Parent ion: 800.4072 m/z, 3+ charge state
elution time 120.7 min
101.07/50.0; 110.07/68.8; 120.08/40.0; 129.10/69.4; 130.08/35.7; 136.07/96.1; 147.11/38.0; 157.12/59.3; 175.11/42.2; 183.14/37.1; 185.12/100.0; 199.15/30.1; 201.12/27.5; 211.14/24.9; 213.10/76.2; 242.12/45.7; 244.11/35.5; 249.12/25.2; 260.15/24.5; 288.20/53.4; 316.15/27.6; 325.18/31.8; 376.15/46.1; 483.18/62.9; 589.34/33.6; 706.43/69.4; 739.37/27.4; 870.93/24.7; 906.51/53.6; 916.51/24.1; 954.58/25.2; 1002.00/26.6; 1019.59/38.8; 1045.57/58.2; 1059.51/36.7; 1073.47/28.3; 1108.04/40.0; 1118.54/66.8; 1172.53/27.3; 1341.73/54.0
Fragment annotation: 147.11 -> y1 +K | 916.51 -> y8 | 1341.73 -> y12 | 870.93 -> y15^2+ +LC[Methylthio]H | 1002.00 -> y17^2+ +YV | 1059.51 -> y18^2+ +D | 1108.04 -> y19^2+ +P | 1118.54 -> b20-NH3^2+ | 110.07 -> imm(H)
Possible identities:
#1 IAPDYVLC[Methylthio]HPSIQSQVVENIK (very likely, 90%)
Modifications: methylthio (MMTS) blocking on C8; Theoretical neutral mass: 2398.2025 Da; Precursor mass error: -1.1 ppm; Explained intensity: 21%; Bonds covered: 7 of 20; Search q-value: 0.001; Neutral mass: 2398.200 Da; Termini: one end was not made by the enzyme; Order taken from the database: I1-A2, Y5-V6, L7-H9, P10-Q13, S14-I20

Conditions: Sample source (organism): Gallus gallus. The sample: strain: specific-pathogen-free White Leghorn; material: spleen; time: 4 days post-infection. Protease: trypsin. Measured on Q Exactive.